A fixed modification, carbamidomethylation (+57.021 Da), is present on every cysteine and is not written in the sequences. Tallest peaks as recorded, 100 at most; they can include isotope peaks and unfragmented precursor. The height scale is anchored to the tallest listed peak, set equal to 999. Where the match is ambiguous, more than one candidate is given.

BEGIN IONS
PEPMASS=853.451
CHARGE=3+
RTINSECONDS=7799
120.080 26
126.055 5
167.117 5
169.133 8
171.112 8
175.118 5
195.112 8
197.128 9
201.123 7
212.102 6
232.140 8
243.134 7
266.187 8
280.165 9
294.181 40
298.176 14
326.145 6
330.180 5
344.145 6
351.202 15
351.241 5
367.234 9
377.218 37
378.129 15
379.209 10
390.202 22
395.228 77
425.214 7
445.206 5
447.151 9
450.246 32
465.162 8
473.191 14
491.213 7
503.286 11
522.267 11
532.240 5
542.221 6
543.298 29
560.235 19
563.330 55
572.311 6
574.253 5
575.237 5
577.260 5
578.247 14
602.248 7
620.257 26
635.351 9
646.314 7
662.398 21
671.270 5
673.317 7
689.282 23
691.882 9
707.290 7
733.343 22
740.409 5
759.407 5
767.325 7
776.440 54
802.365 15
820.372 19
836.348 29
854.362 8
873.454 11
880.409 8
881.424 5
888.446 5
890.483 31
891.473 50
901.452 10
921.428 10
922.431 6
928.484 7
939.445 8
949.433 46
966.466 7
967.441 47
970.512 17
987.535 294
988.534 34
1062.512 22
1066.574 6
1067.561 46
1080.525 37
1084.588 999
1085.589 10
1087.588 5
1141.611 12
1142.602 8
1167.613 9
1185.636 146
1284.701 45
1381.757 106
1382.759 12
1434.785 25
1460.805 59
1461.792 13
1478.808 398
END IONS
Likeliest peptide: ISFN[+0.9840]DIEFLPPVTPPNNVIAFGR
Chance of being right: 90%
Modifications: deamidation on N4; Elemental formula: C120H180N28O34; Theoretical neutral mass: 2557.3217 Da; Explained intensity: 85%; Protein: Uncharacterized protein SAV0968 (SAV0968, Q99VC2); Neutral mass: 2557.331 Da
Annotated peaks: 175.12 y(1), 232.14 y(2), 379.21 y(3), 450.25 y(4), 563.33 y(5), 662.40 y(6), 776.44 y(7), 890.48 y(8), 987.54 y(9), 1084.59 y(10), 1185.64 y(11), 1284.70 y(12), 1381.76 y(13), 1478.81 y(14), 201.12 b(2), 578.25 b(5), 820.37 b(7), 967.44 b(8), 1080.53 b(9), 759.41 y(7)-NH3, 873.45 y(8)-NH3, 970.51 y(9)-NH3, 1067.56 y(10)-NH3, 1460.81 y(14)-H2O, 330.18 b(3)-H2O, 445.21 b(4)-H2O, 560.24 b(5)-H2O, 673.32 b(6)-H2O, 802.37 b(7)-H2O, 949.43 b(8)-H2O, 1062.51 b(9)-H2O, 939.45 a(8), 167.12 internal-PP-CO, 169.13 internal-PV-CO, 195.11 internal-PP, 197.13 internal-PV, 212.10 internal-PN, 243.13 internal-IE, 280.17 internal-PVT-H2O, 294.18 internal-PPV, 298.18 internal-PVT, 326.15 internal-PNN, 344.15 internal-N[+0.9840]DI, 378.13 internal-FN[+0.9840]D, 390.20 internal-IEF, 395.23 internal-PPVT, 425.21 internal-PNNV, 465.16 internal-SFN[+0.9840]D, 491.21 internal-FN[+0.9840]DI, 503.29 internal-IEFL, 522.27 internal-PPNNV, 635.35 internal-PPNNVI, 120.08 Imm-F, 988.53 y(9) isotope, 1085.59 y(10) isotope, 1382.76 y(13) isotope

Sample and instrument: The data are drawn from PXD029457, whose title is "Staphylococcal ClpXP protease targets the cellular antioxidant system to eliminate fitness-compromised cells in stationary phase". Taxon: Staphylococcus aureus. The proteins underwent trypsin digestion. MS/MS acquired on Orbitrap Fusion Lumos.